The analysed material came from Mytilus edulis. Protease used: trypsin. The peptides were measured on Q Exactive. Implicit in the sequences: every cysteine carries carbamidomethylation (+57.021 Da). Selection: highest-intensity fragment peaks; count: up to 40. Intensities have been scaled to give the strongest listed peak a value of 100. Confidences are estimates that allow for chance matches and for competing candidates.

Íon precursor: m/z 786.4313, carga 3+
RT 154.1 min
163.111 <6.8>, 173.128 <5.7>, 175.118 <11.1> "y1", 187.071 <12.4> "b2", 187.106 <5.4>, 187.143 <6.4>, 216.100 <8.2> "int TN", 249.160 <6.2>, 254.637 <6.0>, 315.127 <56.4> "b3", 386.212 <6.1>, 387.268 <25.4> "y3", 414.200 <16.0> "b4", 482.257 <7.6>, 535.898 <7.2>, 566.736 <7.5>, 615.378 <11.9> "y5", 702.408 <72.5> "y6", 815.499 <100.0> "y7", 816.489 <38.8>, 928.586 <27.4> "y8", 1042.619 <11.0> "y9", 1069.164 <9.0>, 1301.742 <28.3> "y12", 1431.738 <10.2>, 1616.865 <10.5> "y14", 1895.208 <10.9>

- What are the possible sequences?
    DAQVLTIWEGTTNILSLDVLR: confident

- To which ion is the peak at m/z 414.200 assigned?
  The ion observed at m/z 414.200 is b4. It represents the first 4 residues (DAQV), charge 1+.